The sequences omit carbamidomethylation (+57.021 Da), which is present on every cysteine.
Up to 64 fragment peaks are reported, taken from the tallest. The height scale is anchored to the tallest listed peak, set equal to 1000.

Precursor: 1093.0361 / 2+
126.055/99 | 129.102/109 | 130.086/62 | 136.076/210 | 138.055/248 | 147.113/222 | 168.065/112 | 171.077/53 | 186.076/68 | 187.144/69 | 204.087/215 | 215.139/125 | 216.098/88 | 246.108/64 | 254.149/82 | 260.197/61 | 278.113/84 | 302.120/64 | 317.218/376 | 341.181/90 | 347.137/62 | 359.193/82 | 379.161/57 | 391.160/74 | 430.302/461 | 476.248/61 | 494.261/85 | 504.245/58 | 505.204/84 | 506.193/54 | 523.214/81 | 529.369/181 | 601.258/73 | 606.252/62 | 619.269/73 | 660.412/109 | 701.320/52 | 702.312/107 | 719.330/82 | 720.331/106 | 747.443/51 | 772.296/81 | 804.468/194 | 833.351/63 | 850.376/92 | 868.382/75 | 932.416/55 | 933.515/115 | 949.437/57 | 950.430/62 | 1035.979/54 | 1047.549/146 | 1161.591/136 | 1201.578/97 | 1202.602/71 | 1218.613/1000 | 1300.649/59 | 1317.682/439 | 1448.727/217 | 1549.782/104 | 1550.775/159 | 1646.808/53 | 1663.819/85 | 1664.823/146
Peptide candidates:
1) LTGSYNTMVGNNEGSMVLGLK - 99%
Mods: none
Molecular formula: C92H153N25O32S2
Mass error: +1.0 ppm
Cleavages seen: 18 of 20
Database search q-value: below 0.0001
Protein match: Sorting and assembly machinery component 50 homolog (Samm50, Q8BGH2)
Protein positions: 128-148
Organism: Mus musculus
Measured neutral mass: 2184.058 Da
Residues whose order the peaks leave open: L1-T2, G3-S4
Labelled peaks: y1 at 147.11, y2 at 260.20, y3 at 317.22, y4 at 430.30, y5 at 529.37, y6 at 660.41, y7 at 747.44, y8 at 804.47, y9 at 933.52, y10 at 1047.55, y11 at 1161.59, y12 at 1218.61, y13 at 1317.68, y14 at 1448.73, y15 at 1549.78, y16 at 1663.82, b2 at 215.14, b4 at 359.19, b8 at 868.38, y1-H2O at 129.10, y1-NH3 at 130.09, y12-NH3 at 1201.58, y13-NH3 at 1300.65, b3-H2O at 254.15, b4-H2O at 341.18, b5-H2O at 504.25, b6-NH3 at 619.27, b7-H2O at 719.33, b8-H2O at 850.38, b9-H2O at 949.44, b9-NH3 at 950.43, a2 at 187.14, internal NT at 216.10, internal TGS at 246.11, internal YN at 278.11, internal NTM at 347.14, internal YNT at 379.16, Y immonium at 136.08, y15 isotope at 1550.78, y16 isotope at 1664.82

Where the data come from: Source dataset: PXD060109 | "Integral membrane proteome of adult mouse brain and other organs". The sample was taken from Mus musculus. Sample details: genotype: wild type; material: bladder; extract: integral membrane fraction (carbonate-extracted); time: adult. The protein sample was treated with trypsin for digestion.